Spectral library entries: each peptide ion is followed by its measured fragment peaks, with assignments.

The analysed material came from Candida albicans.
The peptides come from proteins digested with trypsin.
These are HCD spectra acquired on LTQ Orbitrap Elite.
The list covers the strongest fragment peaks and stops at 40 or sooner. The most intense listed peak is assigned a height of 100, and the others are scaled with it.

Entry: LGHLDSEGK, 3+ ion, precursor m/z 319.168
102.056;11 = imm. E | 110.072;61 = imm. H |
120.082;5 | 122.072;21 |
129.103;50 = y1-H2O | 130.087;26 = y1-NH3 |
138.067;3 | 141.103;4 |
147.114;24 = y1 | 150.067;11 |
166.062;5 | 167.094;43 = y3++ |
175.120;4 | 178.062;36 |
186.125;12 = y2-H2O | 187.109;5 = y2-NH3 |
195.089;100 = int. GH | 204.135;53 = y2 |
217.082;4 = int. SE | 223.157;8 = int. HL-CO |
229.120;4 = int. LD | 251.152;7 = int. HL |
290.162;6 = b3-H2O | 308.173;23 = b3 |
315.168;12 = y3-H2O | 333.178;6 = y3 |
366.180;5 = int. HLD | 388.164;3 |
393.196;10 = y7++ | 404.188;10 |
420.212;18 = y4 | 421.706;10 = y8++ |
423.201;12 = int. GHLD | 502.338;3 |
510.233;4 | 517.229;3 = y5-H2O |
535.239;16 = y5 | 630.316;4 = y6-H2O |
639.276;3 | 648.323;31 = y6
Estimated confidence: 0.99

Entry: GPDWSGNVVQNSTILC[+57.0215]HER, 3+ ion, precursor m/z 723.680
101.072;32 = imm. Q | 104.054;52 |
110.072;52 = imm. H | 120.082;39 |
127.087;53 = a2 | 129.103;95 |
136.077;55 | 147.114;35 |
155.082;43 = b2 | 157.098;38 |
159.092;47 = imm. W | 175.120;64 = y1 |
185.093;59 | 200.141;100 |
201.125;33 | 212.104;34 |
216.099;52 | 226.120;41 |
228.136;93 | 270.110;66 = b3 |
299.137;57 | 325.189;32 |
371.194;30 | 384.227;44 |
412.222;50 | 529.317;50 |
601.251;32 = y4 | 714.340;50 = y5 |
725.428;44 | 726.449;66 |
786.420;44 | 823.511;30 |
928.475;32 = y7 | 937.432;72 |
1015.516;30 | 1030.613;44 |
1036.500;72 | 1091.558;75 |
1129.553;57 = y9 | 1257.609;36 = y10
Estimated confidence: 0.99